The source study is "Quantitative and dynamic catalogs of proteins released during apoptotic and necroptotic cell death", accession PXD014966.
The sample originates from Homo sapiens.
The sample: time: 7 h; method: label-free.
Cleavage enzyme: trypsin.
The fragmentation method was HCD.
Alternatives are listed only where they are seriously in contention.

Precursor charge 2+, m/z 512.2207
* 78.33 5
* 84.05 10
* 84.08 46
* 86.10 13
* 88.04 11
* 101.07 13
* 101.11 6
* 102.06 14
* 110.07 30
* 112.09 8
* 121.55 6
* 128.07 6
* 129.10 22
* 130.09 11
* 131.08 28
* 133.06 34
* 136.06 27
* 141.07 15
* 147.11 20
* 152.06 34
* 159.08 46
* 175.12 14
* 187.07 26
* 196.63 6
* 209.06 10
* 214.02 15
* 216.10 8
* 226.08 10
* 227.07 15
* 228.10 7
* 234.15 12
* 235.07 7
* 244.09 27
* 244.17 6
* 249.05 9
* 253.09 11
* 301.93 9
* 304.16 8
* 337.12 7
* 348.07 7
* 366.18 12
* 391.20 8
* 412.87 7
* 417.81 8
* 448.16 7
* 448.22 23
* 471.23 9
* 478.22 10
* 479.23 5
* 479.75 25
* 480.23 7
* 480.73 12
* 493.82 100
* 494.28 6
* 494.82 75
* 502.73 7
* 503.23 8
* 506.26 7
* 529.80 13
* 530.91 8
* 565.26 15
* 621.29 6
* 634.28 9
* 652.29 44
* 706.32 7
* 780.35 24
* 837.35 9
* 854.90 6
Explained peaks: y6 652.29; b2 244.09; y7 780.35; y5 565.26; b2-NH3 227.07; imm E 102.06; y1 175.12; imm Q 101.07; a1 88.04; b2-H2O 226.08; y4 478.22; imm E-H2O 84.05; y6-H2O 634.28; imm R-NH3 112.09; y3 391.20; y2 304.16; a2 216.10
Proposed sequence: DQQSSSSER
P(correct): 0.99
Mods: none
Chemical formula: C37H62N14O20
Calculated monoisotopic mass: 1022.4265 Da
Bonds covered: 7 of 8
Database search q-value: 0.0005
Source protein: Serine/arginine repetitive matrix protein 2 (SRRM2, Q9UQ35)
Location: 2709-2717
Species: Homo sapiens
Order not shown by the fragments: D1-Q2